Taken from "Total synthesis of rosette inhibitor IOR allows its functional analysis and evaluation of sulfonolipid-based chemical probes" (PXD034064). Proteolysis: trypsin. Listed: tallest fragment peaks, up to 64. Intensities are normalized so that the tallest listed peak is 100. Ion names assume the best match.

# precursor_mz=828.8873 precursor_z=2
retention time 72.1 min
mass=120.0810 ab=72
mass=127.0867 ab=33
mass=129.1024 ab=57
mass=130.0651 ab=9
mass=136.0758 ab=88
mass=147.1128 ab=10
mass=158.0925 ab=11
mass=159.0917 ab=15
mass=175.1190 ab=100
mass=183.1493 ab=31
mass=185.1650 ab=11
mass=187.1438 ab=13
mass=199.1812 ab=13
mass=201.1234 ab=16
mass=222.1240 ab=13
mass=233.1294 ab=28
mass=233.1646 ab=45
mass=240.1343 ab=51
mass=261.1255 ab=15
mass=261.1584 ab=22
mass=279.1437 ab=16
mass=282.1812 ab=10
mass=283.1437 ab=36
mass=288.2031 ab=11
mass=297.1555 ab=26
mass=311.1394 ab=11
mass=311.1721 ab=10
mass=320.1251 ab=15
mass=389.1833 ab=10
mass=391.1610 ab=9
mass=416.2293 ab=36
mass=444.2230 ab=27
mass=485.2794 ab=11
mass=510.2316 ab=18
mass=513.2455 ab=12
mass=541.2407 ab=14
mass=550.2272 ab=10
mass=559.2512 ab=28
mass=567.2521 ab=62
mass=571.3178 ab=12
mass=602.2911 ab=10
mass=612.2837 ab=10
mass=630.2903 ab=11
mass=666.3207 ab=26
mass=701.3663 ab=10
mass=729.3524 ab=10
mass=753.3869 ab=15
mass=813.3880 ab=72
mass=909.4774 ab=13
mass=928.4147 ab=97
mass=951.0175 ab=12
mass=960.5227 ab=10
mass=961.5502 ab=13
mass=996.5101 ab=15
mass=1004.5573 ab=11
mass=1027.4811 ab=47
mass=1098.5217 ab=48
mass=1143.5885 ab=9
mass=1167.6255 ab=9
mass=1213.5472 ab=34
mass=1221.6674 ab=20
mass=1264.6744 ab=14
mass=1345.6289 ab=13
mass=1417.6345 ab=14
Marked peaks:
Imm-F: 120.0810
Imm-Y: 136.0758
y1-NH3: 158.0925
y1: 175.1190
b2-H2O: 222.1240
b2: 240.1343
b3-H2O: 279.1437
b3: 297.1555
GFD internal: 320.1251
GFDA internal: 391.1610
a4: 416.2293
b4: 444.2230
y4: 510.2316
b5-H2O: 541.2407
y5-NH3: 550.2272
b5: 559.2512
y5: 567.2521
a6: 602.2911
b6-H2O: 612.2837
b6: 630.2903
y6: 666.3207
a7: 701.3663
b7: 729.3524
y7: 813.3880
y8: 928.4147
y9: 1027.4811
y10: 1098.5217
y11: 1213.5472
y13: 1417.6345
Potential peptides:
* (pyro)-QKGFDAVDFVGGYDR, probability 0.99
Modified residues: cyclisation to pyroglutamate on the N-terminus | Share of listed intensity explained: 62% | Backbone bonds with an ion: 11 of 14 | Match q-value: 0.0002 | Protein match: Beta-lactamase domain-containing protein (PTSG_07820, F2UGF3) | Location: 474-488 | Organism: Salpingoeca rosetta